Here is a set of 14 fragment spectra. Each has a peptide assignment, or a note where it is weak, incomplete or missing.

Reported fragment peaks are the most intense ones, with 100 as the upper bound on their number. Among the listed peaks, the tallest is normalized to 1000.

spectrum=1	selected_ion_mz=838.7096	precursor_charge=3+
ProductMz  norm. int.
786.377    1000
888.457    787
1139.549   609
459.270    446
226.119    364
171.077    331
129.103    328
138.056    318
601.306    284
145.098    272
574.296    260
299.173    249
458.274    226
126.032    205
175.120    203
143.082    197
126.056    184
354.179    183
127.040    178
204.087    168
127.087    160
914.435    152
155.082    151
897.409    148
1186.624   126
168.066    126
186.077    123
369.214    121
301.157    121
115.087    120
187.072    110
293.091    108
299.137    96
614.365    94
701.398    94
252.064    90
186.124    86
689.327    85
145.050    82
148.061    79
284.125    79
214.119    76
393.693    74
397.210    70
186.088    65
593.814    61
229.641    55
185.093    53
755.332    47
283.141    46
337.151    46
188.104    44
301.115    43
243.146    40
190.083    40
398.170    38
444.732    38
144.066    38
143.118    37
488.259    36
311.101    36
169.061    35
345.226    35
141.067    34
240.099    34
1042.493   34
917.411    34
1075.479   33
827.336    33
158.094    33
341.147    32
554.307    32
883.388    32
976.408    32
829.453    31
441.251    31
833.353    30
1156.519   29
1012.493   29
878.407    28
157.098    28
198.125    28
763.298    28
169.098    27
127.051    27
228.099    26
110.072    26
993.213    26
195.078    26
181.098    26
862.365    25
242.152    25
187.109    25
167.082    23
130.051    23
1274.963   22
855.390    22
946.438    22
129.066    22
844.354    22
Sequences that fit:
#1 EKEDM(ox)NVNVN(deam)GQPQQPDDGINR	85%
#2 something unlisted	15%
Mods: oxidation on M5 and deamidation on N10 | Elemental formula: C100H160N32O42S | Mass error: -0.8 ppm | Cleavages seen: 12 of 21
Ion assignments:
| m/z | ion |
|---|---|
| 158.094 | y1-NH3 |
| 175.120 | y1 |
| 185.093 | b3-H2O^2 |
| 283.141 | GQP internal |
| 301.115 | N(deam)GQ internal |
| 341.147 | QPD internal |
| 354.179 | QPQ internal |
| 393.693 | y7^2 |
| 398.170 | N(deam)GQP internal |
| 459.270 | y4 |
| 574.296 | y5 |
| 689.327 | y6 |
| 763.298 | b6 |
| 786.377 | y7 |
| 844.354 | b7-H2O |
| 862.365 | b7 |
| 897.409 | y8-NH3 |
| 914.435 | y8 |
| 976.408 | b8 |
| 1042.493 | y9 |
| 1075.479 | b9 |
| 1139.549 | y10 |

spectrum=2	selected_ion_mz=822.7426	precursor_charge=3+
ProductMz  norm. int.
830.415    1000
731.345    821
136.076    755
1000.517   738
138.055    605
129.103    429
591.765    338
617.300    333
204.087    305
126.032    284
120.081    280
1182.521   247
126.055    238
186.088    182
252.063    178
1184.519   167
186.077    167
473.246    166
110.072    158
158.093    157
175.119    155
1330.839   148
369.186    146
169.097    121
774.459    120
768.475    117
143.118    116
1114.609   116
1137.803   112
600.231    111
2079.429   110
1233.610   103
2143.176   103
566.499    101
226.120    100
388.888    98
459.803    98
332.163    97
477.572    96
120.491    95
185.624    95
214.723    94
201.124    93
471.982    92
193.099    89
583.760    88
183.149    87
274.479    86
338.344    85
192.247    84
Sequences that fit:
#1 NAVNEGHMTIDVALGIVNGSSPNR isolated at M+1	90%
Mods: none | Elemental formula: C102H169N33O36S | Cleavages seen: 8 of 23
Ion assignments:
| m/z | ion |
|---|---|
| 110.072 | H immonium |
| 158.093 | a2 |
| 175.119 | y1 |
| 186.088 | b2 |
| 369.186 | y3-NH3 |
| 473.246 | y4 |
| 591.765 | b11^2 |
| 617.300 | y6 |
| 731.345 | y7 |
| 830.415 | y8 |
| 1000.517 | y10 |
| 1182.521 | b11 |

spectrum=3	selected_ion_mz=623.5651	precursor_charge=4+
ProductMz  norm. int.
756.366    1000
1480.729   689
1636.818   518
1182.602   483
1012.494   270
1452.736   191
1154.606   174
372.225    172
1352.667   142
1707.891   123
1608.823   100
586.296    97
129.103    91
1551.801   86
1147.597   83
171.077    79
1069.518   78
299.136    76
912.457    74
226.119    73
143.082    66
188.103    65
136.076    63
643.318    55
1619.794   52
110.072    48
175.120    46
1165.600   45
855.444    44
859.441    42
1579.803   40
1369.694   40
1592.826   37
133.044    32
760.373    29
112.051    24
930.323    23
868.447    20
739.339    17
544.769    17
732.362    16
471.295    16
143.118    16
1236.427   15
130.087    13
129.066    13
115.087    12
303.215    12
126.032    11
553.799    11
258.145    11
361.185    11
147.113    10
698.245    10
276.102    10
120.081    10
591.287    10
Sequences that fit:
#1 RGGVGERGQDGLP(ox)GQVGVP(ox)GPQGER	70%
#2 something unlisted	30%
Ion assignments:
| m/z | ion |
|---|---|
| 143.082 | P(ox)G-CO internal |
| 171.077 | P(ox)G internal |
| 175.120 | y1 |
| 226.119 | PQ internal |
| 299.136 | P(ox)GQ internal |
| 361.185 | y3 |
| 586.296 | y5 |
| 643.318 | y6 |
| 732.362 | b15-NH3^2 |
| 739.339 | y7-NH3 |
| 756.366 | y7 |
| 859.441 | b18-H2O^2 |
| 868.447 | b18^2 |
| 912.457 | y9 |
| 1012.494 | b10 |
| 1069.518 | b11 |
| 1154.606 | a12 |
| 1182.602 | b12 |
| 1352.667 | b14 |
| 1452.736 | a15 |
| 1480.729 | b15 |
| 1551.801 | a16 |
| 1579.803 | b16 |
| 1608.823 | a17 |
| 1619.794 | b17-NH3 |
| 1636.818 | b17 |

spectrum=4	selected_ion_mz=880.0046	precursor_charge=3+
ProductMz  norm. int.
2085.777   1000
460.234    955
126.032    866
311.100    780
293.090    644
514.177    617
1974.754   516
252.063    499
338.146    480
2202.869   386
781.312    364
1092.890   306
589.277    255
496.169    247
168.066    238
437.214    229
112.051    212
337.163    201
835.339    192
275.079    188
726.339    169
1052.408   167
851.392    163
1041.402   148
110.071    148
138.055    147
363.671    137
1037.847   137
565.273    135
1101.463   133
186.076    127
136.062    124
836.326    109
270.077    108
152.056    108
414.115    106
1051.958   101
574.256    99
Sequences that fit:
#1 AQ(deam)HVQGNDQNDS(ph)DEEYHEPGMR isolated at M+1	80%
#2 AQHVQ(deam)GNDQNDS(ph)DEEYHEPGMR isolated at M+1	5%
Ion assignments (best match):
| m/z | ion |
|---|---|
| 110.071 | H immonium |
| 338.146 | b3 |
| 363.671 | y6^2 |
| 437.214 | b4 |
| 460.234 | y4 |
| 565.273 | b5 |
| 589.277 | y5 |
| 726.339 | y6 |
| 1974.754 | y17-H3PO4 |

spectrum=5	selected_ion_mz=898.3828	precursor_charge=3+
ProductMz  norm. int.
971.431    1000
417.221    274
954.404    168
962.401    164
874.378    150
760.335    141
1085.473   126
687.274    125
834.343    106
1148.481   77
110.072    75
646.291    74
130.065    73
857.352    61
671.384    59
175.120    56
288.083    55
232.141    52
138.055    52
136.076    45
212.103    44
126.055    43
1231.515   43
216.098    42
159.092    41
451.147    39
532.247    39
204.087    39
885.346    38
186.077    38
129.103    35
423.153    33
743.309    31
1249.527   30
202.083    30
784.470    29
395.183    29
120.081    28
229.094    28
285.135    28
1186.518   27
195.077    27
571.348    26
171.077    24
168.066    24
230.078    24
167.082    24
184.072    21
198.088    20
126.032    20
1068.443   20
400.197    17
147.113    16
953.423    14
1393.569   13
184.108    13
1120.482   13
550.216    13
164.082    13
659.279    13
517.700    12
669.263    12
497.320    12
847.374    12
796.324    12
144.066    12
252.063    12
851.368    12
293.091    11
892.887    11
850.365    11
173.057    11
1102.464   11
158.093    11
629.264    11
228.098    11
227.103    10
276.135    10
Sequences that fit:
#1 N(deam)GDYVHFQWTGSNTNPNNNDGQGR	99%
Mods: deamidation on N1 | Elemental formula: C112H157N37O42 | Mass error: -0.8 ppm | Cleavages seen: 19 of 23 | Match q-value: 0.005
Ion assignments:
| m/z | ion |
|---|---|
| 110.072 | H immonium |
| 120.081 | F immonium |
| 136.076 | Y immonium |
| 158.093 | y1-NH3 |
| 159.092 | W immonium |
| 173.057 | b2 |
| 175.120 | y1 |
| 184.072 | SN-H2O internal |
| 184.108 | NP-CO internal |
| 198.088 | NT-H2O internal |
| 202.083 | SN internal |
| 212.103 | NP internal |
| 216.098 | NT internal |
| 229.094 | NN internal |
| 230.078 | ND internal |
| 232.141 | y2 |
| 276.135 | FQ internal |
| 285.135 | HF internal |
| 288.083 | b3 |
| 400.197 | y4-NH3 |
| 417.221 | y4 |
| 423.153 | a4 |
| 451.147 | b4 |
| 532.247 | y5 |
| 550.216 | b5 |
| 629.264 | y6-NH3 |
| 646.291 | y6 |
| 659.279 | a6 |
| 669.263 | b6-H2O |
| 687.274 | b6 |
| 743.309 | y7-NH3 |
| 760.335 | y7 |
| 796.324 | b14-NH3^2 |
| 834.343 | b7 |
| 857.352 | y8-NH3 |
| 874.378 | y8 |
| 953.423 | y9-H2O |
| 954.404 | y9-NH3 |
| 962.401 | b8 |
| 971.431 | y9 |
| 1068.443 | y10-NH3 |
| 1085.473 | y10 |
| 1120.482 | a9 |
| 1148.481 | b9 |
| 1186.518 | y11 |
| 1231.515 | b22^2 |
| 1249.527 | b10 |

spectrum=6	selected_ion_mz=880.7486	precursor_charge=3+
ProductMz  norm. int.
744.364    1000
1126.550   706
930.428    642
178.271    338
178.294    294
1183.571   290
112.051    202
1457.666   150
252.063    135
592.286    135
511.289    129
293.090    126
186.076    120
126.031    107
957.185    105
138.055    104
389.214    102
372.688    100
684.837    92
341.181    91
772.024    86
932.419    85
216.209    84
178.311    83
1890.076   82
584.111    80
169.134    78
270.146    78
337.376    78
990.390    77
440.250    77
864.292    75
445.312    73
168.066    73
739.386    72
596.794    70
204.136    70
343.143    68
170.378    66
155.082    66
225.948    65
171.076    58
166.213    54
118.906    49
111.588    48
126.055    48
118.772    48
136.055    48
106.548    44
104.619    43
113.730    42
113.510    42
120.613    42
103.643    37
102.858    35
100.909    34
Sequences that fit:
#1 GLP(ox)GVAGEM(ox)GGAGSVGGAGPVGEP(ox)GGQGGAGK	35%
#2 something unlisted	65%
Ion assignments:
| m/z | ion |
|---|---|
| 155.082 | GP internal |
| 171.076 | P(ox)G internal |
| 204.136 | y2 |
| 270.146 | P(ox)GV internal |
| 341.181 | b4 |
| 372.688 | y9^2 |
| 389.214 | y5 |
| 440.250 | b5 |
| 511.289 | b6 |
| 592.286 | y14^2 |
| 684.837 | y17^2 |
| 744.364 | y9 |
| 930.428 | y11 |
| 1126.550 | y13 |
| 1183.571 | y14 |
| 1457.666 | b18 |

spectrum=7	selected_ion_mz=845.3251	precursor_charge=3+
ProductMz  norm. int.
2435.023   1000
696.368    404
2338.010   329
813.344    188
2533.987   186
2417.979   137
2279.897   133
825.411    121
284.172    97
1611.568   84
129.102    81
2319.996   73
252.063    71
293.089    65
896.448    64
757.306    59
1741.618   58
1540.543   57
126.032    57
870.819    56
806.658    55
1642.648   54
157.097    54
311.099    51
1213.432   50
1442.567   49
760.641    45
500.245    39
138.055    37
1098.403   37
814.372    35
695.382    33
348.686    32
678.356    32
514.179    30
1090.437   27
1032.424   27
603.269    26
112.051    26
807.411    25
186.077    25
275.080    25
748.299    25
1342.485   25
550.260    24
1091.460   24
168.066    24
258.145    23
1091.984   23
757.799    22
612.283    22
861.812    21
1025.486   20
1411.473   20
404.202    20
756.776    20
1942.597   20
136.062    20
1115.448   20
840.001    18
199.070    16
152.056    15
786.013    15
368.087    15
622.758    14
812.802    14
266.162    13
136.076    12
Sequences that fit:
#1 GVTDS(ph)RSEGEDES(ph)EAEPVTN(deam)HK	90%
Mods: phosphorylation on S5, phosphorylation on S13 and deamidation on N20 | Elemental formula: C94H150N28O50P2 | Mass error: +0.2 ppm | Cleavages seen: 11 of 21
Ion assignments:
| m/z | ion |
|---|---|
| 129.102 | a2 |
| 157.097 | b2 |
| 258.145 | b3 |
| 266.162 | y2-H2O |
| 284.172 | y2 |
| 348.686 | y6^2 |
| 368.087 | S(ph)EA internal |
| 404.202 | y7-H2O^2 |
| 500.245 | y4 |
| 550.260 | PVTN(deam)H internal |
| 612.283 | y11-H3PO4^2 |
| 622.758 | b12-H3PO4^2 |
| 678.356 | y6-H2O |
| 696.368 | y6 |
| 814.372 | b8-H3PO4 |
| 825.411 | y7 |
| 870.819 | b16-H3PO4^2 |
| 896.448 | y8 |
| 1025.486 | y9 |
| 1032.424 | y18-H3PO4^2 |
| 1098.403 | b10 |
| 1115.448 | b11-H3PO4 |
| 1213.432 | b11 |
| 1342.485 | b12 |
| 1540.543 | b14-H3PO4 |
| 1611.568 | b15-H3PO4 |
| 2279.897 | y20-H3PO4 |

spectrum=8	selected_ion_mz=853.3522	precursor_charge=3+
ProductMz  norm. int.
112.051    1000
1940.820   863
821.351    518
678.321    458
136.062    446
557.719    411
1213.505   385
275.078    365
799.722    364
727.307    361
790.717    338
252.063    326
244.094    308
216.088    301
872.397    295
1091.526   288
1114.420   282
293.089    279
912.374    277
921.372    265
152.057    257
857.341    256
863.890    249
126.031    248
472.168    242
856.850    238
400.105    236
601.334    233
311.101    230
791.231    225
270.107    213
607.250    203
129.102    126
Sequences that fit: unidentified

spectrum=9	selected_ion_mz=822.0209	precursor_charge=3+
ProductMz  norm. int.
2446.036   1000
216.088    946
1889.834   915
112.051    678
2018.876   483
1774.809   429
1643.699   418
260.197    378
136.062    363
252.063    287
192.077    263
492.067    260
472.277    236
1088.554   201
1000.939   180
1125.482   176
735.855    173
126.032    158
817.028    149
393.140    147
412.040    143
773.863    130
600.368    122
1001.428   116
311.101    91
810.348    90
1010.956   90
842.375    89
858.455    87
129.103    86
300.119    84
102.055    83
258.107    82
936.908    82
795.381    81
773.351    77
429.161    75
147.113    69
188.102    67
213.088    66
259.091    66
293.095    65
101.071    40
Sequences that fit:
#1 QSTEEN(deam)GENEEQTEEEKPDLK	60%
#2 QSTEENGEN(deam)EEQTEEEKPDLK	15%
#3 Q(deam)STEENGENEEQTEEEKPDLK	5%
#4 something unlisted	20%
Ion assignments (best match):
| m/z | ion |
|---|---|
| 101.071 | a1 |
| 102.055 | E immonium |
| 129.103 | y1-H2O |
| 147.113 | y1 |
| 188.102 | a2 |
| 260.197 | y2 |
| 300.119 | b3-NH3 |
| 429.161 | b4-NH3 |
| 472.277 | y4 |
| 600.368 | y5 |
| 858.455 | y7 |
| 936.908 | y16-NH3^2 |
| 1000.939 | y17-H2O^2 |
| 1001.428 | y17-NH3^2 |
| 1088.554 | y9 |
| 1774.809 | y15 |
| 1889.834 | y16 |
| 2018.876 | y17 |

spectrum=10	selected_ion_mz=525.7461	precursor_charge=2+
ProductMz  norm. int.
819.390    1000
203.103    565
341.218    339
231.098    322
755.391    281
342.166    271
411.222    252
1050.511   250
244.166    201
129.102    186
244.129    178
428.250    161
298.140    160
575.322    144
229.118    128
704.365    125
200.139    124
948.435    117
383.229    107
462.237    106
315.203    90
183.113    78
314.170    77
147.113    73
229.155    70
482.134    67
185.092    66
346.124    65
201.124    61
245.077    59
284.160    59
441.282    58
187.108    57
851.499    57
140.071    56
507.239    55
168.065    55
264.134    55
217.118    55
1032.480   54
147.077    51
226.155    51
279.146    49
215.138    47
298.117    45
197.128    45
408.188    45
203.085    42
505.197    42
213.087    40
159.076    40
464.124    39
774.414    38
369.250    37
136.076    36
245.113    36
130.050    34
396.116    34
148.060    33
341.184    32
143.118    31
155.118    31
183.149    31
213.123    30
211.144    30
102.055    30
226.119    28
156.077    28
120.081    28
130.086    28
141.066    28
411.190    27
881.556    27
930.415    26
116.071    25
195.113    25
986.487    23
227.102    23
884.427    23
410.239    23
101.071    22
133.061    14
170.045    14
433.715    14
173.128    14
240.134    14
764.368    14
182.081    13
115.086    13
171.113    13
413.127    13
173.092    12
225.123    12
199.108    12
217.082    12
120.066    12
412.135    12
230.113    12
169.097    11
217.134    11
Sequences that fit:
#1 ETDEWIEK isolated at M+1	60%
#2 TEDEWIEK isolated at M+1	25%
The peaks leave doubt about the order of one residue pair.
Ion assignments (best match):
| m/z | ion |
|---|---|
| 102.055 | a1 |
| 129.102 | y1-H2O |
| 130.086 | y1-NH3 |
| 147.113 | y1 |
| 203.103 | a2 |
| 213.087 | b2-H2O |
| 231.098 | b2 |
| 346.124 | b3 |
| 575.322 | y4 |
| 704.365 | y5 |
| 819.390 | y6 |

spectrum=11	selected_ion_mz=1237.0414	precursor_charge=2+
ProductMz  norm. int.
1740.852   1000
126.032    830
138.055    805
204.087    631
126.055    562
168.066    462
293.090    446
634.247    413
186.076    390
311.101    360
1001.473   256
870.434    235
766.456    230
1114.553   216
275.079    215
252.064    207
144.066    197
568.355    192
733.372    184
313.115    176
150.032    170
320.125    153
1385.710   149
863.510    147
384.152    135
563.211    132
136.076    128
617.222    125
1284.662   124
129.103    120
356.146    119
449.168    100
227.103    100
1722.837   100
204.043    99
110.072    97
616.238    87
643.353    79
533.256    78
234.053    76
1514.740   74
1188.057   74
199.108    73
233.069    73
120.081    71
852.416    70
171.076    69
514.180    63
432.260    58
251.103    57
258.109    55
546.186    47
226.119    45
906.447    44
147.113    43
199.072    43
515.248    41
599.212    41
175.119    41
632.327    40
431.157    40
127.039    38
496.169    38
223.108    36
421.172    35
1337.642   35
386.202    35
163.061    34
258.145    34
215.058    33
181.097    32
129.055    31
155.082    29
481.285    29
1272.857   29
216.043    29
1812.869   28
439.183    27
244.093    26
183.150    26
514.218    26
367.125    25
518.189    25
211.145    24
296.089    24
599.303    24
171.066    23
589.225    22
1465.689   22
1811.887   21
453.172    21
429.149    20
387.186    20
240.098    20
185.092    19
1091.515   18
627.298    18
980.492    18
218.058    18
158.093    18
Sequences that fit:
#1 S(ph)YSENAPEETGILMHTVEQEK isolated at M+1	50%
#2 SYS(ph)ENAPEETGILMHTVEQEK isolated at M+1	45%
Too few site-determining ions to place the modification firmly.
Ion assignments (best match):
| m/z | ion |
|---|---|
| 110.072 | H immonium |
| 129.103 | y1-H2O |
| 136.076 | Y immonium |
| 147.113 | y1 |
| 258.145 | y2-H2O |
| 320.125 | b3-H3PO4 |
| 356.146 | PEE internal |
| 386.202 | y3-H2O |
| 387.186 | y3-NH3 |
| 449.168 | b4-H3PO4 |
| 514.218 | PEETG internal |
| 515.248 | y4-H2O |
| 533.256 | y4 |
| 563.211 | b5-H3PO4 |
| 627.298 | PEETGI internal |
| 632.327 | y5 |
| 634.247 | b6-H3PO4 |
| 733.372 | y6 |
| 852.416 | y7-H2O |
| 870.434 | y7 |
| 906.447 | y16^2 |
| 1001.473 | y8 |
| 1114.553 | y9 |
| 1284.662 | y11 |
| 1385.710 | y12 |
| 1514.740 | y13 |
| 1722.837 | y15-H2O |
| 1740.852 | y15 |
| 1811.887 | y16 |

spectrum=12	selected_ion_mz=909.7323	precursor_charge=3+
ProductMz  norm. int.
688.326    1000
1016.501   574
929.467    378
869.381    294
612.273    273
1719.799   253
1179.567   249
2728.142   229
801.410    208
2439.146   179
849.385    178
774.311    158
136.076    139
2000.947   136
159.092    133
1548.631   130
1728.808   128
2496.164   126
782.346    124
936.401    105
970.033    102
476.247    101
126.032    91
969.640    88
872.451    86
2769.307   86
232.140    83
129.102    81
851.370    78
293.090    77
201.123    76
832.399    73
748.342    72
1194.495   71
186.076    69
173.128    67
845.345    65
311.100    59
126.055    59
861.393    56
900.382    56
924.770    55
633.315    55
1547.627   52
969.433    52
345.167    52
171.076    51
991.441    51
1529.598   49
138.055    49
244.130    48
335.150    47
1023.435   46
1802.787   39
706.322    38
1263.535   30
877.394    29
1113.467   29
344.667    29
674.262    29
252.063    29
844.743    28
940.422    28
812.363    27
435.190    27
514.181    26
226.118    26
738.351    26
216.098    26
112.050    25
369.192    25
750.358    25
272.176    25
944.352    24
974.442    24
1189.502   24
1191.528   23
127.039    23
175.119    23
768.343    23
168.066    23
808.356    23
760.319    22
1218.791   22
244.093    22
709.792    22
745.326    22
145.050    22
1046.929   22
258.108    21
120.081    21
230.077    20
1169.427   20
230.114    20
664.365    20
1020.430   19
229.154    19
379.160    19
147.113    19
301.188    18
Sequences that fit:
#1 VTWNDEKSDNDNEYSGALPDGGQSK isolated at M+1	99%
Mods: none | Elemental formula: C113H168N32O47 | Cleavages seen: 13 of 24 | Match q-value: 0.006
Ion assignments:
| m/z | ion |
|---|---|
| 129.102 | y1-H2O |
| 136.076 | Y immonium |
| 147.113 | y1 |
| 159.092 | W immonium |
| 173.128 | a2 |
| 201.123 | b2 |
| 216.098 | QS internal |
| 230.077 | ND internal |
| 230.114 | y5-NH3^2 |
| 244.093 | NE internal |
| 344.667 | y7^2 |
| 345.167 | y7^2 iso1 |
| 369.192 | b3-H2O |
| 379.160 | YSGA internal |
| 476.247 | y5 |
| 688.326 | y7 |
| 709.792 | b12^2 |
| 774.311 | b13^2 |
| 801.410 | y8 |
| 872.451 | y9 |
| 929.467 | y10 |
| 991.441 | y19^2 |
| 1016.501 | y11 |
| 1113.467 | y21^2 |
| 1179.567 | y12 |
| 1189.502 | b10 |
| 1263.535 | y23^2 |
| 1529.598 | b13-H2O |
| 1547.627 | b13 |
| 1548.631 | b13 iso1 |

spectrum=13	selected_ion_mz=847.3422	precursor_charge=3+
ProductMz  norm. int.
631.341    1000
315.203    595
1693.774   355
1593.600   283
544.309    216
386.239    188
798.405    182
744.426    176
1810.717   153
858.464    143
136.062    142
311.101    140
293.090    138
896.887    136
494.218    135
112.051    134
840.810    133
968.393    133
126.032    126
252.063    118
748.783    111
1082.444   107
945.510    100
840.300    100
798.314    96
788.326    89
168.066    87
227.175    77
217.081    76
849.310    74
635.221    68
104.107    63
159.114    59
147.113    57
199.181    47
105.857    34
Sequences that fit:
#1 S(ph)VIHDN(deam)GDENDSDDSNISGTAPAK isolated at M+1	75%
#2 S(ph)VIHDNGDEN(deam)DSDDSNISGTAPAK isolated at M+1	15%
Ion assignments (best match):
| m/z | ion |
|---|---|
| 147.113 | y1 |
| 315.203 | y3 |
| 386.239 | y4 |
| 544.309 | y6 |
| 631.341 | y7 |
| 744.426 | y8 |
| 748.783 | b14-H3PO4^2 |
| 849.310 | b16-H3PO4^2 |
| 858.464 | y9 |
| 896.887 | y18^2 |
| 945.510 | y10 |
| 1810.717 | b17-H3PO4 |

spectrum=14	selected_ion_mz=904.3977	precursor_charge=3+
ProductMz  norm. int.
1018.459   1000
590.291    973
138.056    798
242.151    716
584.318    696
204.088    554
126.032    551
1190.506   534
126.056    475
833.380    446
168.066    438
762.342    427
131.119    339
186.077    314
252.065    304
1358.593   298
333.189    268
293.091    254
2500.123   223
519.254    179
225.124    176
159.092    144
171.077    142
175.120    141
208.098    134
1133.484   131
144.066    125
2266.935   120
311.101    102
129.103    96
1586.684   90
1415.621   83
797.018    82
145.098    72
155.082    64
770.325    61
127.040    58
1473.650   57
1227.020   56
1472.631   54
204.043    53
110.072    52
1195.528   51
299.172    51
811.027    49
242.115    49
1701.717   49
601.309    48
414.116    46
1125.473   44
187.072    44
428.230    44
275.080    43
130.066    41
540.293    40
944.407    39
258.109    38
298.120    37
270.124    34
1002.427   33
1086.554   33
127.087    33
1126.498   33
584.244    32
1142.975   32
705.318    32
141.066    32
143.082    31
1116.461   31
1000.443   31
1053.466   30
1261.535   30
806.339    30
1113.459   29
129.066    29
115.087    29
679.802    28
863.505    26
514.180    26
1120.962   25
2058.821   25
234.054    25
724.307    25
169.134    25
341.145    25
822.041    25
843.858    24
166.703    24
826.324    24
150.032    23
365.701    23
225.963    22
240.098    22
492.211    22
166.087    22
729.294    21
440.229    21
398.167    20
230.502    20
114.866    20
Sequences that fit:
#1 IQWTGSNSHNNGGPAGDGQAGDAGEGTR	99%
Mods: none | Elemental formula: C108H163N39O44 | Mass error: -0.1 ppm | Cleavages seen: 17 of 27
Ion assignments:
| m/z | ion |
|---|---|
| 110.072 | H immonium |
| 127.087 | GP-CO internal |
| 129.066 | AG internal |
| 155.082 | GP internal |
| 159.092 | W immonium |
| 175.120 | y1 |
| 187.072 | DA internal |
| 225.124 | b2-NH3 |
| 240.098 | AGE-H2O internal |
| 242.151 | b2 |
| 258.109 | AGE internal |
| 333.189 | y3 |
| 341.145 | PAGD internal |
| 398.167 | PAGDG internal |
| 428.230 | b3 |
| 519.254 | y5 |
| 590.291 | y6 |
| 679.802 | y15^2 |
| 705.318 | y7 |
| 762.342 | y8 |
| 833.380 | y9 |
| 944.407 | y10-NH3 |
| 1000.443 | y11-H2O |
| 1018.459 | y11 |
| 1116.461 | y12-NH3 |
| 1133.484 | y12 |
| 1190.506 | y13 |
| 1227.020 | y26-NH3^2 |
| 1261.535 | y14 |
| 1358.593 | y15 |
| 1415.621 | y16 |
| 1472.631 | y17 |
| 1586.684 | y18 |
| 2266.935 | y25-NH3 |

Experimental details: Sample species: Exaiptasia diaphana. Digested with trypsin. Peaks come from MaxQuant's processed lists, in which most multiply charged fragments are given as 1+.